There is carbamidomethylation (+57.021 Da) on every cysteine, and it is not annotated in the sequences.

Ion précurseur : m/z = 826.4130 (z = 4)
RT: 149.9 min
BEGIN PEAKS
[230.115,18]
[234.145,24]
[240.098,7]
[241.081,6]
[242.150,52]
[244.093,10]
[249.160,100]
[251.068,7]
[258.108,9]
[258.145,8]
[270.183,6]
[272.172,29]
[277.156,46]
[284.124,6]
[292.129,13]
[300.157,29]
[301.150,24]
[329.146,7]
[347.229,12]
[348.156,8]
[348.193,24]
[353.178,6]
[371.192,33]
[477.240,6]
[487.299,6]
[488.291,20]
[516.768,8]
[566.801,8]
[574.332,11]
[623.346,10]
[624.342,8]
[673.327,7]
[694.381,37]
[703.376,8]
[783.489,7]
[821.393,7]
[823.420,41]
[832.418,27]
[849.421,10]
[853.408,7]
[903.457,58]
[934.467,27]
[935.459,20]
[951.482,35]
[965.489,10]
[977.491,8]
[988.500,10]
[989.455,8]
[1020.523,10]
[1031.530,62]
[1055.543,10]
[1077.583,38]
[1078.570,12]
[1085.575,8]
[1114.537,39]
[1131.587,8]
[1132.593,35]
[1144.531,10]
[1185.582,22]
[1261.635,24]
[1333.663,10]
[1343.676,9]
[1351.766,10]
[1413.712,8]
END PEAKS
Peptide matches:
1) YLAEVAAGDDKKGIVDQSQQAYQEAFEISK as its M+1 isotope	85%
2) none of these	15%
Mods: none; Share of listed intensity explained: 49%; Backbone bonds with an ion: 12 of 29; Protein match: 14-3-3 protein zeta/delta (YWHAZ, P63104); Organism: Homo sapiens; Measured neutral mass: 3301.623 Da (M+1 peak)
Fragment matches: 234.145 [y2] | 347.229 [y3] | 623.346 [y5] | 694.381 [y6] | 823.420 [y7] | 951.482 [y8] | 1114.537 [y9] | 1185.582 [y10] | 277.156 [b2] | 348.193 [b3] | 477.240 [b4] | 1261.635 [b12] | 934.467 [y8-NH3] | 249.160 [a2] | 242.150 [int. VAA] | 244.093 [int. AGD] | 270.183 [int. GIV] | 300.157 [int. AEV] | 329.146 [int. QEA] | 348.156 [int. EAF] | 371.192 [int. AEVA]

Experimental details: The sample under study is from Homo sapiens. Experimental condition: material: colon mucosa biopsy; clinical group: rheumatoid arthritis, gastrointestinal healthy; method: label-free LC-MS/MS, Q Exactive Plus, positive DDA. Protease: trypsin. Fragment ions were generated by HCD.